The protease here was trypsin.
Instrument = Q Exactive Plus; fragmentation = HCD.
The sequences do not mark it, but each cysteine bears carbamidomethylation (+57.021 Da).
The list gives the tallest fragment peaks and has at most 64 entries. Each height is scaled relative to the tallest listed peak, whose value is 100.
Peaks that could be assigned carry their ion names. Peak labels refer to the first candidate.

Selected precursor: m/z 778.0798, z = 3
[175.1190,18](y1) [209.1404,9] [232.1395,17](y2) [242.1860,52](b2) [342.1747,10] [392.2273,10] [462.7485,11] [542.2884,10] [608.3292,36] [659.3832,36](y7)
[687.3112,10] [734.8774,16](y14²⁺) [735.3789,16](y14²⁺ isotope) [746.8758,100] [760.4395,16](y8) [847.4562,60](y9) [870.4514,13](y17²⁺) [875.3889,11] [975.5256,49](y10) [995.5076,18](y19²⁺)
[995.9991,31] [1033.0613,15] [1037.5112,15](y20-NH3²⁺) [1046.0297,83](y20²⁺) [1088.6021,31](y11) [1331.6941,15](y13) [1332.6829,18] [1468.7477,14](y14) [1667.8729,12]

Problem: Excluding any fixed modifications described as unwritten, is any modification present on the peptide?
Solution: No, nothing to report.

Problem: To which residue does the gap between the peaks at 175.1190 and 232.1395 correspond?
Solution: Spacing 57.0205 -> glycine (G), residue mass 57.0215.

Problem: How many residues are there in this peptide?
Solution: The peptide has 22 residues.

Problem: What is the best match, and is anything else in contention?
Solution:
  IKTSYGTLHDQLQSTTGGVLGR [near certain, 99%]

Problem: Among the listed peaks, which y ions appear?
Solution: y1, y2, y7, y8, y9, y10, y11, y13, y14, y17, y19 and y20.

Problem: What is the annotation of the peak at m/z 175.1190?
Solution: m/z 175.1190 is identified as y1, representing the last residue (R), charge 1+.

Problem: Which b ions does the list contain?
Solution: b2.

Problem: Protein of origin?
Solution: Peptidase, M16 family (CCNA_02721, A0A0H3CCX1), residues 676 to 697.